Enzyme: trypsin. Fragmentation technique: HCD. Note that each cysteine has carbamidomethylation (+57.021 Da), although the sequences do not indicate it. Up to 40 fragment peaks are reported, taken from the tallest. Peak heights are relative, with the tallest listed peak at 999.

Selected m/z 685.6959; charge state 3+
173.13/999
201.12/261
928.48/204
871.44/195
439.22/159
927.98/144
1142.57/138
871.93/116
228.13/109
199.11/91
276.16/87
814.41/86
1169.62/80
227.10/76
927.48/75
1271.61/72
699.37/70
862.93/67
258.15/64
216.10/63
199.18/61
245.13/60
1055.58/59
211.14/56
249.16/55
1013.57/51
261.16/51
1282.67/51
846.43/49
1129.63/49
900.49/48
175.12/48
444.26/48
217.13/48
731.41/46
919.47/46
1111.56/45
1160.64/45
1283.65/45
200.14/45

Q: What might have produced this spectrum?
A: SIINTDEINKDIFIYEK
Assignment confidence: 99%
Runners-up: none close

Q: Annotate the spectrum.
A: a2 173.13 | b2 201.12 | y15^2 M+1 928.48 | y14^2 871.44 | y3 439.22 | y15^2 927.98 | IN internal 228.13 | y2 276.16 | y13^2 814.41 | y9 1169.62 | y7 927.48 | y5 699.37 | y14-17^2 862.93 | y2-18 258.15 | NT internal 216.10 | y8 1055.58 | IF internal 261.16 | y15-17^2 919.47 | b10-17 1111.56 | IN-28 internal 200.14

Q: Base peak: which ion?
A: That's a2 at m/z 173.13, in other words the first 2 residues (SI), charge 1+, minus CO.

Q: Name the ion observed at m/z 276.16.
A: Identity of m/z 276.16: y2 - the last 2 residues (EK), charge 1+.

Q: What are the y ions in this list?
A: y2, y3, y5, y7, y8, y9, y13, y14 and y15.

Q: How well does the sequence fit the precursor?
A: With a calculated m/z of 685.6930, the error comes to +4.2 ppm.